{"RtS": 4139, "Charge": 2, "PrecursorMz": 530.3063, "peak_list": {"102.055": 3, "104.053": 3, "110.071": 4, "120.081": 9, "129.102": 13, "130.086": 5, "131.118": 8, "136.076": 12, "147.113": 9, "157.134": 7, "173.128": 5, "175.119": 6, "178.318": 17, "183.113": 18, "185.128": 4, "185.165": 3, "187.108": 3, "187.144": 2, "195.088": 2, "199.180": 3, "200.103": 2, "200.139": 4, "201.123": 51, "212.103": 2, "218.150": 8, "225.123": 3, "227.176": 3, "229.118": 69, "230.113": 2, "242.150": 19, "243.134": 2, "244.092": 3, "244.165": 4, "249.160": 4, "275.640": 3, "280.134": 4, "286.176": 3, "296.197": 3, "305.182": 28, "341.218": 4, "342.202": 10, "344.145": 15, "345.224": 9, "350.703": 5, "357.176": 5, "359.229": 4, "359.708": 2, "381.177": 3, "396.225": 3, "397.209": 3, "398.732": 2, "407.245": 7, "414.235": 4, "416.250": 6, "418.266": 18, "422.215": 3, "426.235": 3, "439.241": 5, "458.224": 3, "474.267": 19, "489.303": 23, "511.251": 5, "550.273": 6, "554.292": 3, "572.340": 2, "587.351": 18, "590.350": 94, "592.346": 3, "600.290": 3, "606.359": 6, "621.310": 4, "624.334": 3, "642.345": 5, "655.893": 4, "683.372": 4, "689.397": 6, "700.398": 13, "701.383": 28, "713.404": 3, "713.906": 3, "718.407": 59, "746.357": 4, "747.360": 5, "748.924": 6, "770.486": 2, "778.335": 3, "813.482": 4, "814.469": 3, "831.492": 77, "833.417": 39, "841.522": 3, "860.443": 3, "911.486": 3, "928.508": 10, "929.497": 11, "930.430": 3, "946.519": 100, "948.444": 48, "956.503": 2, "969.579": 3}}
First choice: IDLQTALSAK
Estimated confidence: secure, 99%
Molecular formula: C46H82N12O16
Monoisotopic mass: 1058.5972 Da
Mass error: +0.8 ppm
Share of listed intensity explained: 64%
Bond coverage: 9 of 9
Neutral mass: 1058.598 Da
Fragment assignments: y9 at 946.519, y6 at 590.350, y8 at 831.492, b2 at 229.118, y7 at 718.407, a2 at 201.123, y7-NH3 at 701.383, y3 at 305.182, y5 at 489.303, internal LQ at 242.150, y4 at 418.266, y7-H2O at 700.398, y1-H2O at 129.102, y9-NH3 at 929.497, y9-H2O at 928.508, b3 at 342.202, y1 at 147.113, y2 at 218.150, internal AL-CO at 157.134, y8-H2O 2+ at 407.245, y8 2+ at 416.250, y1-NH3 at 130.086, b6 at 642.345, internal DLQ at 357.176, y7-H2O 2+ at 350.703, internal LQTA at 414.235, y8-H2O at 813.482, internal AL at 185.128, y2-H2O at 200.139, internal TAL at 286.176, b6-H2O at 624.334, y8-NH3 at 814.469, internal DLQT at 458.224, y6-H2O at 572.340, internal QT-H2O at 212.103, y7 2+ at 359.708, internal QT at 230.113

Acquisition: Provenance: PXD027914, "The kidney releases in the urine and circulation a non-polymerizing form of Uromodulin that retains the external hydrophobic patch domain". Experimental condition: organism: Homo sapiens; method: Orbitrap Fusion Lumos, trypsin digest, EThcD. Proteins were digested with trypsin. Spectra were acquired by HCD fragmentation.